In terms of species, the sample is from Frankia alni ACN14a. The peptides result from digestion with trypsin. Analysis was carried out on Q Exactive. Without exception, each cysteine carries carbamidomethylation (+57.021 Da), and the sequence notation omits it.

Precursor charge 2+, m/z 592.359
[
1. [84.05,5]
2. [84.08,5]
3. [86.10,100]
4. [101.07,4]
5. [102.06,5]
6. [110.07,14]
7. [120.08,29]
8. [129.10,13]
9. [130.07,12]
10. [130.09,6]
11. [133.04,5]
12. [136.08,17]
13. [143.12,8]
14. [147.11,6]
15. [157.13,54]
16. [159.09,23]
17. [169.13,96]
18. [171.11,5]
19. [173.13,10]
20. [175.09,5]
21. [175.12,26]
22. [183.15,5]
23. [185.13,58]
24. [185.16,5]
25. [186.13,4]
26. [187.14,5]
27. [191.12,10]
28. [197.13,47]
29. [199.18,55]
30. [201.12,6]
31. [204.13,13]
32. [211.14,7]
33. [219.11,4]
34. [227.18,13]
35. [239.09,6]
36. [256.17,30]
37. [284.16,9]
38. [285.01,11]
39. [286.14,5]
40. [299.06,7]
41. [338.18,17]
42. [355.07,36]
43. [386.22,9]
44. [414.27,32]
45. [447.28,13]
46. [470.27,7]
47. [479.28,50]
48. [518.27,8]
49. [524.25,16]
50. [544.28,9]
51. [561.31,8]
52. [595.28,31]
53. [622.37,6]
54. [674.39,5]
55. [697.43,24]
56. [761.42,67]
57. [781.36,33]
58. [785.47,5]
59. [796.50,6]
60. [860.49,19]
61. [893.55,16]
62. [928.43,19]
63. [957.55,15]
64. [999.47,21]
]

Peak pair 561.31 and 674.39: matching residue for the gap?
Peak-to-peak difference 113.08; matches leucine or isoleucine (L/I), residue mass 113.08.

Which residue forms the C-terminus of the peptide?
K, that is, lysine.

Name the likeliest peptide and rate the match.
LIPVSLM[Oxidation]PLGK [very strong, 99%]

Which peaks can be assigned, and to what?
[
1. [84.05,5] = ?
2. [84.08,5] = K-NH3 immonium
3. [86.10,100] = L/I immonium
4. [101.07,4] = ?
5. [102.06,5] = ?
6. [110.07,14] = ?
7. [120.08,29] = ?
8. [129.10,13] = y1-H2O
9. [130.07,12] = ?
10. [130.09,6] = y1-NH3
11. [133.04,5] = ?
12. [136.08,17] = ?
13. [143.12,8] = ?
14. [147.11,6] = y1
15. [157.13,54] = ?
16. [159.09,23] = ?
17. [169.13,96] = ?
18. [171.11,5] = ?
19. [173.13,10] = ?
20. [175.09,5] = ?
21. [175.12,26] = ?
22. [183.15,5] = ?
23. [185.13,58] = ?
24. [185.16,5] = ?
25. [186.13,4] = ?
26. [187.14,5] = ?
27. [191.12,10] = ?
28. [197.13,47] = ?
29. [199.18,55] = a2
30. [201.12,6] = ?
31. [204.13,13] = y2
32. [211.14,7] = ?
33. [219.11,4] = ?
34. [227.18,13] = b2
35. [239.09,6] = ?
36. [256.17,30] = ?
37. [284.16,9] = int(PVS)
38. [285.01,11] = ?
39. [286.14,5] = ?
40. [299.06,7] = ?
41. [338.18,17] = ?
42. [355.07,36] = ?
43. [386.22,9] = ?
44. [414.27,32] = y4
45. [447.28,13] = y9-CH4SO++
46. [470.27,7] = y9-H2O++
47. [479.28,50] = y9++
48. [518.27,8] = ?
49. [524.25,16] = ?
50. [544.28,9] = y5-NH3
51. [561.31,8] = y5
52. [595.28,31] = ?
53. [622.37,6] = ?
54. [674.39,5] = y6
55. [697.43,24] = ?
56. [761.42,67] = y7
57. [781.36,33] = ?
58. [785.47,5] = ?
59. [796.50,6] = y8-CH4SO
60. [860.49,19] = y8
61. [893.55,16] = y9-CH4SO
62. [928.43,19] = ?
63. [957.55,15] = y9
64. [999.47,21] = ?
]
Probably co-isolated: ALAFWAGEYR, 2+, precursor 592.30. Ions: y1 175.12, b2 185.13, b3 256.17, y2 338.18, y4 524.25, y5 595.28, y6 781.36, y7 928.43, y8 999.47